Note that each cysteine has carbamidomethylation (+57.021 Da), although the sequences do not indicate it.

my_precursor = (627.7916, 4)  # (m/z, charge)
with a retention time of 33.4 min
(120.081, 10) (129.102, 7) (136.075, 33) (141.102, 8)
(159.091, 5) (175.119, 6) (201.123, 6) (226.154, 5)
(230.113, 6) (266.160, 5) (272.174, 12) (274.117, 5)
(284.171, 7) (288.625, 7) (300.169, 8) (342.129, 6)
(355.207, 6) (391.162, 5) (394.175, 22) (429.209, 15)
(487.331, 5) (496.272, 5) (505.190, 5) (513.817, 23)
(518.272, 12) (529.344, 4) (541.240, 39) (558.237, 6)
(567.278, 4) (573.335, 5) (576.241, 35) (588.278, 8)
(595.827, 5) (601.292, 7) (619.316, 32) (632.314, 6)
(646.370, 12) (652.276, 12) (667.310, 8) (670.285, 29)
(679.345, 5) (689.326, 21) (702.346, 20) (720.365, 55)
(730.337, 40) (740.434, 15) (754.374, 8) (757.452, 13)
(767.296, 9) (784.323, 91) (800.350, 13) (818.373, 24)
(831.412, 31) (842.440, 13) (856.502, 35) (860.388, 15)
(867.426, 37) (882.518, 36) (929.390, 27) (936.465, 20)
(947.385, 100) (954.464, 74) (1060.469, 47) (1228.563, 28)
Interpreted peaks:
120.081 imm F
129.102 y1-18
136.075 imm Y
159.091 imm W
266.160 y2-18
272.174 a2
284.171 y2
300.169 b2
342.129 int. PED
355.207 y3
505.190 int. PEDY
518.272 y4
541.240 y13(3+)
567.278 int. PKPED
619.316 y5
720.365 y6
730.337 int. PKPEDY
867.426 y7
954.464 y8
1228.563 b10
Peptide: LWTCTPKPEDYYSFTTYAHK, 0.99
PTMs: only the fixed ones
Formula: C117H162N26O34S
Theoretical neutral mass: 2507.1467 Da
Precursor error: -3.8 ppm
Order not fixed by the main ion series: L1-W2, T3-K7, P8-D10, H19-K20

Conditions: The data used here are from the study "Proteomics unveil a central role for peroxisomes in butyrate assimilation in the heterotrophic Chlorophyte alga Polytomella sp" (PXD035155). Source species: Polytomella sp. SAG 198.80. Recorded for this sample: strain: SAG 198.80; material: cells; medium: HBP medium with butyrate (1 gC/L); time: exponential growth phase. Proteins were subjected to digestion with trypsin. Instrument used: Q Exactive HF.